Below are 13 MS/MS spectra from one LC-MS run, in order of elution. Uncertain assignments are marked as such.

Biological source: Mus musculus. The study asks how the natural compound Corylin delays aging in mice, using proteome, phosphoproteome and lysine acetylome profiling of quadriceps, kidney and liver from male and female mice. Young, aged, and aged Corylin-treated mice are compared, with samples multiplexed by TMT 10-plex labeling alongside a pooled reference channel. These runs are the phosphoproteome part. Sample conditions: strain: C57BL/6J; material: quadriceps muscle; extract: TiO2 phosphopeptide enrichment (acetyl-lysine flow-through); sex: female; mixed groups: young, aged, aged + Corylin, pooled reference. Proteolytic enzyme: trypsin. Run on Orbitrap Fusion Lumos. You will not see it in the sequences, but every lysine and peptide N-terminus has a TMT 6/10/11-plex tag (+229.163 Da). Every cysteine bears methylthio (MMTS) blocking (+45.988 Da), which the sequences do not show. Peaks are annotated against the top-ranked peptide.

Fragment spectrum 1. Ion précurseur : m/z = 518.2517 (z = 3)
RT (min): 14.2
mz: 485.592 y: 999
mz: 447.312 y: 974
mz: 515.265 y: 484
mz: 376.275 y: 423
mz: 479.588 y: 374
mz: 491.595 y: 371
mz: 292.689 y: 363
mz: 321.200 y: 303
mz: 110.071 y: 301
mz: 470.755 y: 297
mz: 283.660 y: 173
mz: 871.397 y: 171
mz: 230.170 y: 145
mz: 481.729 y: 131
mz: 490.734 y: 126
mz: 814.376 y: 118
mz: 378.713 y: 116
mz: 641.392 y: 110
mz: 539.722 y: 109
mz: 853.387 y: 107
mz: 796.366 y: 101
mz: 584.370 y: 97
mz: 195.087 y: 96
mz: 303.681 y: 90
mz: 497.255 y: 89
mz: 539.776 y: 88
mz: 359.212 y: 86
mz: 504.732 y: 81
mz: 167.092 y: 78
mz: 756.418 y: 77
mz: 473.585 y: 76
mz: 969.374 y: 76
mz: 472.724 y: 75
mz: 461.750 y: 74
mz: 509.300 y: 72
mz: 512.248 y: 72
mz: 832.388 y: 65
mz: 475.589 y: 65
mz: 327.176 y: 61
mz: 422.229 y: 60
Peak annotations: 110.071 is immonium H; 167.092 is int GH-CO; 195.087 is int GH; 230.170 is intact tag; 292.689 is y3^2+; 321.200 is y4^2+; 359.212 is b1; 376.275 is y1; 378.713 is y5^2+; 447.312 is y2; 461.750 is y7-H3PO4^2+; 485.592 is precursor-H3PO4^3+; 504.732 is b8-H3PO4^2+; 512.248 is precursor-H2O^3+; 515.265 is b3-H2O; 584.370 is y3; 641.392 is y4; 756.418 is y5; 814.376 is b6-H3PO4; 871.397 is b7-H3PO4; 969.374 is b7
Shortlist: {"ESSPS[Phospho]N[Deamidated]GHAK": 0.45, "none of these": 0.55}

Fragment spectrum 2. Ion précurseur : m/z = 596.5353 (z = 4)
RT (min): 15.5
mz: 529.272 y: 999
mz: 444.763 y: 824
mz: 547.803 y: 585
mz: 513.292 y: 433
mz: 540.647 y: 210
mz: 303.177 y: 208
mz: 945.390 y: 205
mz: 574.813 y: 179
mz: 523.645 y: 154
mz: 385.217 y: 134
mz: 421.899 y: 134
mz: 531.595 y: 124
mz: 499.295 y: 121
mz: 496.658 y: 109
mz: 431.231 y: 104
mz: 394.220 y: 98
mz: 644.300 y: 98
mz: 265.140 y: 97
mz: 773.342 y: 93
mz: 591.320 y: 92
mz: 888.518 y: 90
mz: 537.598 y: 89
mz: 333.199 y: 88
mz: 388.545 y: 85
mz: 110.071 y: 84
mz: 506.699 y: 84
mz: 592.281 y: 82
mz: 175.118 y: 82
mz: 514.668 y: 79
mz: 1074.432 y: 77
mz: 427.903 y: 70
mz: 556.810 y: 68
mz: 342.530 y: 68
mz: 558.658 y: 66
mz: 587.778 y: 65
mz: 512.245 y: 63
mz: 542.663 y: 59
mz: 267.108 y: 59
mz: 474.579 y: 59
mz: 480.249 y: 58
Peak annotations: 110.071 is immonium H; 175.118 is y1; 265.140 is y4^2+; 303.177 is y2; 342.530 is b5^3+; 444.763 is b4^2+; 480.249 is b9^3+; 512.245 is y4-NH3; 513.292 is b5^2+; 529.272 is y4; 537.598 is b11^3+; 547.803 is b6^2+; 591.320 is b7^2+; 592.281 is precursor-NH3^4+; 644.300 is y5; 773.342 is y6; 888.518 is b4; 945.390 is y8; 1074.432 is y9
Shortlist: {"KEGDHS[Dehydrated]SQEGDEDPEQR": 0.70, "KEGDHSS[Dehydrated]QEGDEDPEQR": 0.20}
The peaks do not settle the modification site.

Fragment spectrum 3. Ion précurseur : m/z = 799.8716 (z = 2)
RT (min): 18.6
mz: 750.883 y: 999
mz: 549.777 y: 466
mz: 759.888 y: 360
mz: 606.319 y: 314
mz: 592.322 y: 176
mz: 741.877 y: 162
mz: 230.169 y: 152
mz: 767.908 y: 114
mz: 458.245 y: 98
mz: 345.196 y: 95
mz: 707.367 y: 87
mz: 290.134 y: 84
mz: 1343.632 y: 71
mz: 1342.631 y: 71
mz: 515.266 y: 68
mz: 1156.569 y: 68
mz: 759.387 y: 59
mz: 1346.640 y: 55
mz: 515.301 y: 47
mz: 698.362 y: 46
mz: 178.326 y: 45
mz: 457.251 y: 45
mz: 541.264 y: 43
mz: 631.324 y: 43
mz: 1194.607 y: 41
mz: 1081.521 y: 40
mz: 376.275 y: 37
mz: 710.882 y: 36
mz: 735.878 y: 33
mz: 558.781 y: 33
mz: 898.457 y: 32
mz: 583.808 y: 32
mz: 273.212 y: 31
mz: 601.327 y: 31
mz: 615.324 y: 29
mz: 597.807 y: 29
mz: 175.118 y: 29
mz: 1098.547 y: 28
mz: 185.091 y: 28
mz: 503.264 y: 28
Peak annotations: 185.091 is int PS; 230.169 is intact tag; 290.134 is y3; 345.196 is b1; 458.245 is b6^2+; 503.264 is b3; 515.266 is b7^2+; 549.777 is b8-H3PO4^2+; 606.319 is b9-H3PO4^2+; 631.324 is b4; 698.362 is b11-H3PO4^2+; 750.883 is precursor-H3PO4^2+; 759.387 is b5; 898.457 is b6-NH3; 1098.547 is b8-H3PO4; 1156.569 is y11-H3PO4
Shortlist: {"DASQQRNS[Phospho]LPSS": 0.95}
PTMs: phosphorylation on S8
Molecular formula: C58[13C]4H105N19[15N]O27P
Mass error: -0.9 ppm
Share of listed intensity explained: 61%
Residues whose order the peaks leave open: A2-S3, S8-L9, P10-S12

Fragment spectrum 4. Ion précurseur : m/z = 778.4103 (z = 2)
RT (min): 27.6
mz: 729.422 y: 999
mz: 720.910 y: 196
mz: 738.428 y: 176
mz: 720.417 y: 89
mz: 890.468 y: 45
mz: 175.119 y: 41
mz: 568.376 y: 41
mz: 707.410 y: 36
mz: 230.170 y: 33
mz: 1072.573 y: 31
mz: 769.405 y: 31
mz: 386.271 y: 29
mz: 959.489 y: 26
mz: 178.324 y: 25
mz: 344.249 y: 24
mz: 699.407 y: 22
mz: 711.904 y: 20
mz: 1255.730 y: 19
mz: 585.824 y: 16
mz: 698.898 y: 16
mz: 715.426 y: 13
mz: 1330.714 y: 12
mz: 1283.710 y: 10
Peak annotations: 175.119 is y1; 230.170 is intact tag; 386.271 is b1; 568.376 is b3-H3PO4; 585.824 is b11-H3PO4^2+; 729.422 is precursor-H3PO4^2+; 769.405 is precursor-H2O^2+; 890.468 is y10; 959.489 is y11-H3PO4; 1072.573 is y12-H3PO4; 1283.710 is b12-H3PO4
Shortlist: {"RLS[Phospho]GTGSAGATIR": 0.90}
PTMs: phosphorylation on S3
Molecular formula: C58[13C]4H112N20[15N]O23P
Mass error: -1.4 ppm
Share of listed intensity explained: 67%
Residues whose order the peaks leave open: L2-S3, G4-I12

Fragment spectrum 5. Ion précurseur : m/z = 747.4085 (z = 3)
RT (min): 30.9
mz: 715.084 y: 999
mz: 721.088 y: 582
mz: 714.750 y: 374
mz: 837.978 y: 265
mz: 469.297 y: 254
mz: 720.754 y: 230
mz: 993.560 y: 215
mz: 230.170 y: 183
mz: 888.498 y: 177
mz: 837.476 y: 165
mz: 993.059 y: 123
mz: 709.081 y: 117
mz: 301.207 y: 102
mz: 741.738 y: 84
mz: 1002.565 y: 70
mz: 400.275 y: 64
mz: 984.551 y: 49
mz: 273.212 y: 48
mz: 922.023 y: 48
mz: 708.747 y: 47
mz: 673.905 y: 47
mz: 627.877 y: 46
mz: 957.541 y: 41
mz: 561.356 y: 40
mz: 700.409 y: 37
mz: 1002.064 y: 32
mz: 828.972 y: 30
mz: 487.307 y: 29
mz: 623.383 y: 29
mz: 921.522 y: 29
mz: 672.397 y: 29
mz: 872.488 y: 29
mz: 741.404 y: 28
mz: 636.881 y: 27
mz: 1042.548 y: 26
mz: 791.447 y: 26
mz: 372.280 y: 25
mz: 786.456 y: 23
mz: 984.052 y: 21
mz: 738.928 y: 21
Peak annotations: 230.170 is intact tag; 273.212 is a1; 301.207 is b1; 372.280 is a2; 400.275 is b2; 469.297 is b3-H3PO4; 561.356 is y3; 623.383 is y7^2+; 627.877 is b8-H3PO4^2+; 673.905 is y8^2+; 714.750 is precursor-H3PO4^3+; 741.404 is precursor-H2O^3+; 741.738 is precursor-NH3^3+; 786.456 is int PTETK; 791.447 is y5; 828.972 is y11-NH3^2+; 837.476 is y11^2+; 837.978 is y11^2+ isotope; 888.498 is y6; 921.522 is y13-H3PO4^2+; 922.023 is y13-H3PO4^2+ isotope
Shortlist: {"AVS[Phospho]PTETKPTEKGQ": 0.95, "AVSPT[Phospho]ETKPTEKGQ": 0.05}
The peaks do not settle the modification site.
PTMs: phosphorylation on S3
Molecular formula: C86[13C]12H166N20[15N]3O33P
Mass error: -1.5 ppm
Share of listed intensity explained: 43%
Residues whose order the peaks leave open: P4-E6, T10-E11, K12-Q14

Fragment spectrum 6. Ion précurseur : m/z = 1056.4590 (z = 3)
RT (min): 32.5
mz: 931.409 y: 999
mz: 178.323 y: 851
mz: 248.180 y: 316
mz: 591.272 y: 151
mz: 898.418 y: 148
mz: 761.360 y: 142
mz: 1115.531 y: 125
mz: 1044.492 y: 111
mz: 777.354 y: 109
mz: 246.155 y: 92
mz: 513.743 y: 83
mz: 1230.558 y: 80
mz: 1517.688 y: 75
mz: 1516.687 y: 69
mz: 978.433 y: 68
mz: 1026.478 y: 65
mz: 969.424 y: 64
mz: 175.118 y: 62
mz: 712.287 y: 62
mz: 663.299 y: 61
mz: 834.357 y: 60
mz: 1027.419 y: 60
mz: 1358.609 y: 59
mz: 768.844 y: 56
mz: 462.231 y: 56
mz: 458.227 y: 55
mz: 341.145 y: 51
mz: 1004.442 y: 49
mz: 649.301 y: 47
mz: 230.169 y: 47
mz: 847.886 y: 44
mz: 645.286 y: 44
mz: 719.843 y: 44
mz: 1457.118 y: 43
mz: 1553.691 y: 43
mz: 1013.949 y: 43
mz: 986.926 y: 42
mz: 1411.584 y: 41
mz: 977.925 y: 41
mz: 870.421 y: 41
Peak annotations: 175.118 is y1; 230.169 is intact tag; 246.155 is y2; 341.145 is int PAGD; 462.231 is y4; 513.743 is b8^2+; 591.272 is y5; 663.299 is b11-H3PO4^2+; 712.287 is b11^2+; 719.843 is b12-H3PO4^2+; 761.360 is b6; 777.354 is b13-H3PO4^2+; 834.357 is y8; 870.421 is a7; 898.418 is b7; 931.409 is y9; 977.925 is b17-H3PO4^2+; 978.433 is b17-H3PO4^2+ isotope; 1026.478 is b8; 1044.492 is y10; 1115.531 is y11; 1230.558 is y12; 1358.609 is y13; 1516.687 is y15; 1517.688 is y15 isotope; 1553.691 is b13-H3PO4
Shortlist: {"GNTGSDHQS[Phospho]TELDGTQDAIPAGDESEAR": 0.70, "GNTGSDHQST[Phospho]ELDGTQDAIPAGDESEAR": 0.30}
The peaks do not settle the modification site.

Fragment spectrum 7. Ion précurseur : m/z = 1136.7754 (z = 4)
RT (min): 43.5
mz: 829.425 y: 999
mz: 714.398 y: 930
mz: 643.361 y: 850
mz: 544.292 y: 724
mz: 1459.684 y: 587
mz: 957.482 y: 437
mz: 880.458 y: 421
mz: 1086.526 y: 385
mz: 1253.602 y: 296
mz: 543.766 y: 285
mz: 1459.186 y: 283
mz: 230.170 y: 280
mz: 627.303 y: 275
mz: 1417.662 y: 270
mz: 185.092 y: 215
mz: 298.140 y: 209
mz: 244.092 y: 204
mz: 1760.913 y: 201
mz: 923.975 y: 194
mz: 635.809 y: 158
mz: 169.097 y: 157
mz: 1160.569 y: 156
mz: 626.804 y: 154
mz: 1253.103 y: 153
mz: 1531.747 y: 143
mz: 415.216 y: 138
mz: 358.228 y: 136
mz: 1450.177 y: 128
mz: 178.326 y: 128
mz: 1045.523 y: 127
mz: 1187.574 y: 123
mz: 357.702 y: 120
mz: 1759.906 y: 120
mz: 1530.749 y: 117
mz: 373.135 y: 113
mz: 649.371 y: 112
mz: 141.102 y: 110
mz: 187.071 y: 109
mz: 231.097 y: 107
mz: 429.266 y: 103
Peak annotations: 141.102 is int PA-CO; 169.097 is int PA; 185.092 is int SP; 187.071 is int AD; 230.170 is intact tag; 231.097 is int Q[Deamidated]T; 244.092 is int DQ; 298.140 is int PAE; 358.228 is b1; 373.135 is int DQQ[Deamidated]; 429.266 is b2; 544.292 is b3; 643.361 is b4; 649.371 is y4; 714.398 is b5; 829.425 is b6; 880.458 is y12-H3PO4^2+; 923.975 is y13-H3PO4^2+; 957.482 is b7; 1086.526 is b8; 1187.574 is b9; 1253.103 is y19-H3PO4^2+; 1253.602 is y19-H3PO4^2+ isotope; 1417.662 is b11; 1530.749 is b12; 1531.747 is b12 isotope; 1759.906 is y12-H3PO4; 1760.913 is y12-H3PO4 isotope
Shortlist: {"QADVADQQ[Deamidated]TTELPAENGETENQSPAS[Phospho]EEEKEAKSD": 0.90}
PTMs: deamidation on Q8 and phosphorylation on S26
Molecular formula: C175[13C]12H299N45[15N]3O80P
Mass error: -2.9 ppm
Share of listed intensity explained: 76%
Residues whose order the peaks leave open: T10-E11, P13-E31, A32-D35

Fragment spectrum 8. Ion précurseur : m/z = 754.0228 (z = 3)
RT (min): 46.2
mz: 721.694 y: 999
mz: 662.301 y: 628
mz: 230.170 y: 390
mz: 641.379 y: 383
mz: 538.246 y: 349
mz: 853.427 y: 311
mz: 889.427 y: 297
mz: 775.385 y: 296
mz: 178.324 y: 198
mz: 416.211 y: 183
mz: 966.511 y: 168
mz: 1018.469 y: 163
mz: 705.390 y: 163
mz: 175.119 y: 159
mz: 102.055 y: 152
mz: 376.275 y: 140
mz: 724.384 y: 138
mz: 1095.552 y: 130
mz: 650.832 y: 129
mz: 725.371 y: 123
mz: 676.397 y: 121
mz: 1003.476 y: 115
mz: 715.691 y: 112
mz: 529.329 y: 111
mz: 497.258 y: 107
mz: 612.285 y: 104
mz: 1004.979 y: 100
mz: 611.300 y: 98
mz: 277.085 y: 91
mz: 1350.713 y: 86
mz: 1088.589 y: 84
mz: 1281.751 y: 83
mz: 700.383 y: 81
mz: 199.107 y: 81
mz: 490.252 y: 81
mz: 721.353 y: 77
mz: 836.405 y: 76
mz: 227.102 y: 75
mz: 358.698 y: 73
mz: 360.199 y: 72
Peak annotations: 102.055 is immonium E; 175.119 is y1; 230.170 is intact tag; 360.199 is y3; 490.252 is b2; 497.258 is y4; 612.285 is y5; 662.301 is b4; 725.371 is y6; 775.385 is b5; 836.405 is y7-NH3; 853.427 is y7; 889.427 is b6; 966.511 is y8; 1018.469 is b7; 1095.552 is y9
Shortlist: {"MEGDLNEM[Oxidation]EIQLN[Deamidated]HANR": 0.60, "MEGDLNEM[Oxidation]EIQ[Deamidated]LNHANR": 0.40}
The peaks do not settle the modification site.

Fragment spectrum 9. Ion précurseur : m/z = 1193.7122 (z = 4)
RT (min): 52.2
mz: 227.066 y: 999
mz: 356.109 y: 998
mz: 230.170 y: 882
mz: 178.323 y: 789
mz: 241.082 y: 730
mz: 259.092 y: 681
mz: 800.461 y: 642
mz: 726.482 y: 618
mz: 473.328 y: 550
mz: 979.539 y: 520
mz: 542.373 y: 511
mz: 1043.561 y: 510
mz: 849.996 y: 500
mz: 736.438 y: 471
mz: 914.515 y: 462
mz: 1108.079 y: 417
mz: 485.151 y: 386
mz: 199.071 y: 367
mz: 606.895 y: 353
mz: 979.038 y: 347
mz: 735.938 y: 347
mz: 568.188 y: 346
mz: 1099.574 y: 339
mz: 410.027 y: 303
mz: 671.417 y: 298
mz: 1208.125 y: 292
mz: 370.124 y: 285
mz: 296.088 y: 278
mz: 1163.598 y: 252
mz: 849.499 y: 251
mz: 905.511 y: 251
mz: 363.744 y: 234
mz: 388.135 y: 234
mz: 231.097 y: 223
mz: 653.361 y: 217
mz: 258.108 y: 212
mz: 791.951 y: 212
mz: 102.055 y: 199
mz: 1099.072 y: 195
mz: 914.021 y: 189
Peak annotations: 102.055 is immonium E; 473.328 is y2; 671.417 is y8^2+; 735.938 is y9^2+; 736.438 is y9^2+ isotope; 791.951 is y10-NH3^2+; 800.461 is y10^2+; 849.996 is y11^2+
Shortlist: {"VPAAPPTKPEIPPPKVPEAPQAAVVEEKTPEALPK picked at isotope +3": 0.55, "none of these": 0.45}

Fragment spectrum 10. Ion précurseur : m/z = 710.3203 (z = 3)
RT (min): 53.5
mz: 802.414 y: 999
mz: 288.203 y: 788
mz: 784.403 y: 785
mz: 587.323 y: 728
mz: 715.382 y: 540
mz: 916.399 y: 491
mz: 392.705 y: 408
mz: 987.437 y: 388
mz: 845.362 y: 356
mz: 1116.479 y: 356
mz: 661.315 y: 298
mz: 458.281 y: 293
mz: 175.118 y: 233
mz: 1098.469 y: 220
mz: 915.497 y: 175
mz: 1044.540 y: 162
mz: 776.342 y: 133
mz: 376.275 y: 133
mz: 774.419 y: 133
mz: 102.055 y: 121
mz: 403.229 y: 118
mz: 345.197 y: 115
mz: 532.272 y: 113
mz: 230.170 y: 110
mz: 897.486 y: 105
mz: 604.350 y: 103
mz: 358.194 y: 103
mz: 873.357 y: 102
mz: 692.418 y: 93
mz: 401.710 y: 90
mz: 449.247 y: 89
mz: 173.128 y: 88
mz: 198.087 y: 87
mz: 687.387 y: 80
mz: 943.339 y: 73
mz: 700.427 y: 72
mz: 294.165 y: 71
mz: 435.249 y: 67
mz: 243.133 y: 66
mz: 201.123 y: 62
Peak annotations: 102.055 is immonium E; 175.118 is y1; 230.170 is intact tag; 243.133 is int LQ[Deamidated]; 288.203 is y2; 345.197 is b1; 403.229 is y3; 458.281 is b2; 532.272 is y4; 587.323 is b3; 661.315 is y5; 687.387 is a4; 715.382 is b4; 776.342 is y6; 784.403 is b5-H3PO4; 845.362 is y7-H2O; 897.486 is b6-H3PO4; 916.399 is y8-H2O; 987.437 is y9-H2O; 1116.479 is y10-H2O
Shortlist: {"DLQ[Deamidated]QS[Phospho]IEAASDEEDLR": 0.90}
PTMs: deamidation on Q3 and phosphorylation on S5
Molecular formula: C81[13C]4H139N21[15N]O39P
Mass error: -1.0 ppm
Share of listed intensity explained: 65%
Residues whose order the peaks leave open: S5-S10

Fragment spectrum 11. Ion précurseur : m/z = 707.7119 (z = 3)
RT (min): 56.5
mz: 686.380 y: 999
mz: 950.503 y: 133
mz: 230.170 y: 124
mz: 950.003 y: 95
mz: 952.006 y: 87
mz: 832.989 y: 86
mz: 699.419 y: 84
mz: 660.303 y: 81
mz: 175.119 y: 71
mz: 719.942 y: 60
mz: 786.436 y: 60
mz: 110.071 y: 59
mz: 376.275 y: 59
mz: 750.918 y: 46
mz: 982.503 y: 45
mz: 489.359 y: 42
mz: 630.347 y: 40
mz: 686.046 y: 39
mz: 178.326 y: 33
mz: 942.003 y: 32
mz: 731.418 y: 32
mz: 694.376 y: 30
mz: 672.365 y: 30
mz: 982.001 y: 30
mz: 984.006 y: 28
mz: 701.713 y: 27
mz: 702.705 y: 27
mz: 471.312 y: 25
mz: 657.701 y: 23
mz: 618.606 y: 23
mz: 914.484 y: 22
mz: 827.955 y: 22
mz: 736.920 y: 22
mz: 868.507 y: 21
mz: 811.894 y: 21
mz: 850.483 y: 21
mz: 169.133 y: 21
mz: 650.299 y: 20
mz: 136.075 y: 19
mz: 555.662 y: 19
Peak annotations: 175.119 is y1; 230.170 is intact tag; 630.347 is b7^2+; 660.303 is b4; 686.380 is precursor-CH4SO^3+; 694.376 is b8^2+; 699.419 is y10-CH4SO^2+; 701.713 is precursor-H2O^3+; 731.418 is y10^2+; 750.918 is b9^2+; 786.436 is b10^2+
Shortlist: {"GQ[Deamidated]EDLKEQLAM[Oxidation]VER": 0.70, "none of these": 0.30}

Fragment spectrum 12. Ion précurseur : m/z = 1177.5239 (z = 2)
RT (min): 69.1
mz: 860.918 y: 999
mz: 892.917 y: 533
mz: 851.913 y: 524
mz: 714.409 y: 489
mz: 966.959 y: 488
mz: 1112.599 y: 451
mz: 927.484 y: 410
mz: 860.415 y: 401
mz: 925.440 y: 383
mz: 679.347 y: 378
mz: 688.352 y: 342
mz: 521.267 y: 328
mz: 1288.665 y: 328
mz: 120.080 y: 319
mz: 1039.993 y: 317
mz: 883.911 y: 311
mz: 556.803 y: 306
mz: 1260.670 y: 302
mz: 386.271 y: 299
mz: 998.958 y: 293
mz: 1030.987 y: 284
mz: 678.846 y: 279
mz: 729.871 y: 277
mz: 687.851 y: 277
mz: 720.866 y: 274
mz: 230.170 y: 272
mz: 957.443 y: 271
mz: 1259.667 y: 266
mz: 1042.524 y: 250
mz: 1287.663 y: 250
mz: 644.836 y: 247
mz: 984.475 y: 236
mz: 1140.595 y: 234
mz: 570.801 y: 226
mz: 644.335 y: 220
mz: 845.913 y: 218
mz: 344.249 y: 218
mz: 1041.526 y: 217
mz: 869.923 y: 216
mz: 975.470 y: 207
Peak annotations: 120.080 is immonium F; 230.170 is intact tag; 386.271 is b1; 521.267 is b9-H3PO4^2+; 570.801 is b10-H3PO4^2+; 644.335 is b11-H3PO4^2+; 644.836 is b11-H3PO4^2+ isotope; 687.851 is b12-H3PO4^2+; 688.352 is b12-H3PO4^2+ isotope; 714.409 is b5; 927.484 is b8-H3PO4; 998.958 is b17-H3PO4^2+; 1041.526 is b9-H3PO4; 1042.524 is b9-H3PO4 isotope; 1140.595 is b10-H3PO4; 1287.663 is b11-H3PO4; 1288.665 is b11-H3PO4 isotope
Shortlist: {"RAGAEGS[Phospho]SNVFSMFDQTQI": 0.45, "RAGAEGSS[Phospho]NVFSMFDQTQI": 0.35, "none of these": 0.20}
The peaks do not settle the modification site.

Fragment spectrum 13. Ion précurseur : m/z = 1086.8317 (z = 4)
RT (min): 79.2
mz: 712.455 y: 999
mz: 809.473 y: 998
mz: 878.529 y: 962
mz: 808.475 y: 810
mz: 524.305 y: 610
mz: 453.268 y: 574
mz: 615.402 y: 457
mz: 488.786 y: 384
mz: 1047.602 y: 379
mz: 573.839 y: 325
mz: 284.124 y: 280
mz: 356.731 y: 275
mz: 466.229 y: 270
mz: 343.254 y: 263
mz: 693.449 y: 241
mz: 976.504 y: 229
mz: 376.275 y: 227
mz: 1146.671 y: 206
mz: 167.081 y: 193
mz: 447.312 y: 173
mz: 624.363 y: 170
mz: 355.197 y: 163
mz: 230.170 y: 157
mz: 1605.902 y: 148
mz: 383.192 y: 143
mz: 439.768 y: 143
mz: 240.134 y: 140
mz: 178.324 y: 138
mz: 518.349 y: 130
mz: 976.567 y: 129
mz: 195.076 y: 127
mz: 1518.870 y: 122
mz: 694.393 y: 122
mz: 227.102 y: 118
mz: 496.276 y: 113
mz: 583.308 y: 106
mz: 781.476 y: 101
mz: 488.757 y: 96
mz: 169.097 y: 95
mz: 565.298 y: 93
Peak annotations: 169.097 is int PA; 227.102 is int PE; 230.170 is intact tag; 240.134 is int PAA; 284.124 is int DPA; 343.254 is b1; 356.731 is y5^2+; 376.275 is y1; 383.192 is int VDPA; 439.768 is y7-H3PO4^2+; 447.312 is y2; 466.229 is int PPGVD; 488.757 is y7^2+; 496.276 is int PEGVL; 518.349 is y3; 583.308 is int PEGVLS; 615.402 is y4; 693.449 is b5; 712.455 is y5; 781.476 is y6-H3PO4; 808.475 is b6; 809.473 is b6 isotope; 878.529 is y7-H3PO4; 976.504 is y7; 976.567 is b8; 1047.602 is b9; 1146.671 is b10; 1518.870 is b14; 1605.902 is b15
Shortlist: {"LPPGVDPAAVTSALSPEGVLSIQATPASAQAQLPS[Phospho]PPAAK picked at isotope +1": 0.50, "LPPGVDPAAVTSALSPEGVLSIQ[Deamidated]ATPASAQAQLPS[Phospho]PPAAK": 0.15, "LPPGVDPAAVTSALSPEGVLSIQATPASAQAQ[Deamidated]LPS[Phospho]PPAAK": 0.15, "LPPGVDPAAVTSALSPEGVLSIQATPASAQ[Deamidated]AQLPS[Phospho]PPAAK": 0.15}
A deamidated peptide is hard to tell from a heavier isotope of the unmodified one.